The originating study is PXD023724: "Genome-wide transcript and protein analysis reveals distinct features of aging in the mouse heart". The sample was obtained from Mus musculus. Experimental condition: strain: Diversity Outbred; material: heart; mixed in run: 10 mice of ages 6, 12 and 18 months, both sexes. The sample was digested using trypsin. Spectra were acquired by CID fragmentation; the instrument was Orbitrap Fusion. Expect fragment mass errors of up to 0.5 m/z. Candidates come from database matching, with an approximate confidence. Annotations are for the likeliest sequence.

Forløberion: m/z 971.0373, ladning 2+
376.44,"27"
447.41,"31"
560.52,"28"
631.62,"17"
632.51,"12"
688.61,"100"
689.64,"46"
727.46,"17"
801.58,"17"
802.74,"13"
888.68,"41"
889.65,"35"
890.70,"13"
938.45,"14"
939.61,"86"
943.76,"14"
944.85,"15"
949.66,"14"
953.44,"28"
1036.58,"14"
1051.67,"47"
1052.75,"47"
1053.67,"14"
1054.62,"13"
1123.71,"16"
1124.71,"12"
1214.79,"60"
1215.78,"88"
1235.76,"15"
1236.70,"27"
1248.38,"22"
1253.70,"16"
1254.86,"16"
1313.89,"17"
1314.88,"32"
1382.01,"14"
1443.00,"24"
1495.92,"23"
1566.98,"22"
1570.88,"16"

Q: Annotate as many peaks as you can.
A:
y1	376.44
y2	447.41
y3	560.52
y4	631.62
y5	688.61
y5 iso1	689.64
b7	727.46
y6	801.58
y7	888.68
b9-NH3	1036.58
y8	1051.67
y9	1214.79
b11-H2O	1235.76
b11-NH3	1236.70
b11	1253.70
y10	1313.89

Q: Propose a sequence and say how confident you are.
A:
  GQSVQQVYYSIGALAK(+229.16), probability 0.99